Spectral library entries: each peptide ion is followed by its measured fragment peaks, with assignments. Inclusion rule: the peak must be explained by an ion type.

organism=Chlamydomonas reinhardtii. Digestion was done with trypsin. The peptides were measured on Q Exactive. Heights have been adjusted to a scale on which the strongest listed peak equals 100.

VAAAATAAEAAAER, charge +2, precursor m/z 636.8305
242.154 16 b3
313.189 19 b4
375.197 40 y3
384.225 21 b5
467.266 24 b6-H2O
485.274 15 b6
542.767 29 y12-H2O(2+)
551.773 19 y12(2+)
609.329 37 b8-H2O
627.837 26 precursor-H2O(2+)
628.333 31 precursor-H2O(2+) isotope
646.325 76 y6
717.350 100 y7
756.389 18 b9
788.388 99 y8
889.435 42 y9
942.474 17 y10-H2O
960.480 33 y10
1031.515 47 y11
1272.658 72 precursor
Confidence in the match: near certain